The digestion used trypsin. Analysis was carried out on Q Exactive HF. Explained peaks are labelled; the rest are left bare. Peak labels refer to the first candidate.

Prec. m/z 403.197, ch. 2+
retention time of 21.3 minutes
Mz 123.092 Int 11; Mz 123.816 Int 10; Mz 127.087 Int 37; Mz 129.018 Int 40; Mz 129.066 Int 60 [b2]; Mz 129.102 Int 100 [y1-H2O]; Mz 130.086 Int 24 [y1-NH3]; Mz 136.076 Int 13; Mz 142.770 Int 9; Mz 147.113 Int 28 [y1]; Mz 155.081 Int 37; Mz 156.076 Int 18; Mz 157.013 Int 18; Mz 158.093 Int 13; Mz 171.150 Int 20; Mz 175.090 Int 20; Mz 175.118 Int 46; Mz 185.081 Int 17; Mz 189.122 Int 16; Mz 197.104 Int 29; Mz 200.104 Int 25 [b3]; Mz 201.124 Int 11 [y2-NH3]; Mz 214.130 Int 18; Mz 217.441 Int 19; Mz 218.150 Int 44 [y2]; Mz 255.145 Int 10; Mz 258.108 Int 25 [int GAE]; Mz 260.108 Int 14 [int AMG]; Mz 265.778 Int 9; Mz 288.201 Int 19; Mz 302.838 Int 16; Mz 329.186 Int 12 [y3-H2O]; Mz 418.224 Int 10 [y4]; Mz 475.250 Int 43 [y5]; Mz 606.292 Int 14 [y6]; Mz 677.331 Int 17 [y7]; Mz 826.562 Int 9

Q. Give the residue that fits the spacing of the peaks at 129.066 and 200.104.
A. Measured gap 71.038 versus residue mass 71.037: a match to alanine (A).

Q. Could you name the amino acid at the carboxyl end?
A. Residue: lysine (K).

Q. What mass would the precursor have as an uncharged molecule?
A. First m/z − 1.00728, then × 2: 804.379 Da.

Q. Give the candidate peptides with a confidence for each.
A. GAAMGAEAK
Confidence: 0.99

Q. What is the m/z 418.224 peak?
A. m/z 418.224, ion y4, the last 4 residues (AEAK), charge 1+.

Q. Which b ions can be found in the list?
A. b2 and b3.